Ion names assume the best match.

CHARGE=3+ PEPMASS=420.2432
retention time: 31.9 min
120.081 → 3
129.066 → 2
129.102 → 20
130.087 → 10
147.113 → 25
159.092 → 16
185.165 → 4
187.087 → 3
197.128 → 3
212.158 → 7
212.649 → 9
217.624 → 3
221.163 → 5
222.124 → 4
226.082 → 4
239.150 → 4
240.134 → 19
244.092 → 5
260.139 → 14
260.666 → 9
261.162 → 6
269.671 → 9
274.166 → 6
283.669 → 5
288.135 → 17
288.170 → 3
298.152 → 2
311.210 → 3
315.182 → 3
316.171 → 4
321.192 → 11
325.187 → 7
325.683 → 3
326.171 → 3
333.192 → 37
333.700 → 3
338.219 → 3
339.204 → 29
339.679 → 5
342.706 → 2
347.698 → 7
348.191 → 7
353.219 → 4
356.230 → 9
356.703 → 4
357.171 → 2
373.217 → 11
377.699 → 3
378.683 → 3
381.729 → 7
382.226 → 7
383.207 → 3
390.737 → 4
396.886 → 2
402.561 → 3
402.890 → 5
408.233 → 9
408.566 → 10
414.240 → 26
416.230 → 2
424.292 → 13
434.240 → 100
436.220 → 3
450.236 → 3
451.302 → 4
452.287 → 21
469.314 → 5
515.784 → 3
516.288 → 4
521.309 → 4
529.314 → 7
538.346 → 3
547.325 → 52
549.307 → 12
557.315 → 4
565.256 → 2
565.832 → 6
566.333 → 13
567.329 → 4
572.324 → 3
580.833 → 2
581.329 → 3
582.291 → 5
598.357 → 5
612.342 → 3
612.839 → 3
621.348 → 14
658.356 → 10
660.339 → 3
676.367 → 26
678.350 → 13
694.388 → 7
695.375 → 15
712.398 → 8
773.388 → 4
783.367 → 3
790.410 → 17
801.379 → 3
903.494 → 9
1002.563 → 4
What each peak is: 147.113 [y1 +K], 333.192 [y2 +W], 434.240 [y3 +T], 217.624 [y3++], 547.325 [y4 +L], 274.166 [y4++], 676.367 [y5 +E], 790.410 [y6 +N], 903.494 [y7 +I], 1002.563 [y8 +V], 565.832 [y9++ +K], 356.230 [b3 +QKV], 469.314 [b4 +I], 712.398 [b6 +NE], 356.703 [b6++], 129.102 [y1-H2O], 130.087 [y1-NH3], 315.182 [y2-H2O], 416.230 [y3-H2O], 529.314 [y4-H2O], 658.356 [y5-H2O], 773.388 [y6-NH3], 557.315 [y9-NH3++], 239.150 [b2-H2O], 240.134 [b2-NH3], 120.081 [b2-H2O++], 338.219 [b3-H2O], 339.204 [b3-NH3], 451.302 [b4-H2O], 452.287 [b4-NH3], 566.333 [b5-NH3], 283.669 [b5-NH3++], 694.388 [b6-H2O], 695.375 [b6-NH3], 347.698 [b6-H2O++], 348.191 [b6-NH3++], 414.240 [precursor-H2O+++], 226.082 [internal-NE-H2O], 244.092 [internal-NE], 260.139 [internal-TW-CO], 288.135 [internal-TW], 159.092 [Imm-W]
Assignment: QKVINELTWK
Est. probability: 0.99
Error: -0.3 ppm
Share of listed intensity explained: 67%
Bonds covered: 9 of 9
Observed mass: 1257.708 Da

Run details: Sample conditions: run type: standard. The peptide ions were fragmented by HCD. Sample: chemically synthesised peptides.